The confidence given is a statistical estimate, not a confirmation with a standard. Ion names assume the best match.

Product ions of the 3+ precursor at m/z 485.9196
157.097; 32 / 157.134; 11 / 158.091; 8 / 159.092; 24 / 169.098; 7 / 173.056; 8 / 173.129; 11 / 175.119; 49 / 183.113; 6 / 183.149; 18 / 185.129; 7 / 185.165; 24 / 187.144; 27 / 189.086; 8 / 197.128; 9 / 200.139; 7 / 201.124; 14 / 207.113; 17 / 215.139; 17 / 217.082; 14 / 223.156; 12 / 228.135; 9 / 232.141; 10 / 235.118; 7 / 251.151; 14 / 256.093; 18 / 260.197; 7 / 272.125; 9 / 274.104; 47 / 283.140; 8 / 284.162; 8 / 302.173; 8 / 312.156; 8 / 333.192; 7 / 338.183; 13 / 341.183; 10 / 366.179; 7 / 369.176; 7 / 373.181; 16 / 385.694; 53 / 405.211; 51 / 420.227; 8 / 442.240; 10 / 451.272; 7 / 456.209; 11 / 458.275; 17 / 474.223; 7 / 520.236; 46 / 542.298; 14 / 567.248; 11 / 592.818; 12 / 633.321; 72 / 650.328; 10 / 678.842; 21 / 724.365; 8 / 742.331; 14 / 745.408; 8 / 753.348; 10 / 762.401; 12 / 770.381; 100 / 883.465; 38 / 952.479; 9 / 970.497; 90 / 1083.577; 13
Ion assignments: 157.097 b2; 158.091 y1-NH3; 173.056 GD internal; 173.129 LS-CO internal; 175.119 y1; 183.113 LS-H2O internal; 187.144 TL-CO internal; 189.086 DT-CO internal; 197.128 TL-H2O internal; 201.124 LS internal; 215.139 TL internal; 217.082 DT internal; 223.156 LH-CO internal; 251.151 LH internal; 256.093 GDT-H2O internal; 272.125 b3; 274.104 GDT internal; 284.162 TLS-H2O internal; 302.173 TLS internal; 338.183 SLH internal; 366.179 HID internal; 385.694 y6^2; 405.211 y3; 442.240 y7^2; 520.236 y4; 542.298 y9^2; 592.818 y10^2; 633.321 y5; 650.328 y11^2; 678.842 y12^2; 753.348 y6-NH3; 770.381 y6; 883.465 y7; 952.479 y8-H2O; 970.497 y8; 1083.577 y9
Suggested sequence: VGDTLSLHIDTER, 99%
Modified residues: none
Calculated mass: 1454.7365 Da
Explained intensity: 74%
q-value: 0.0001
Organism: Bombyx mori

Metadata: The specimen is from Bombyx mori. Experimental condition: material: whole animal; time: egg, freshly laid (white); stage: egg. Digestion of the proteins employed trypsin. Instrument and fragmentation method: Orbitrap Exploris 480, HCD.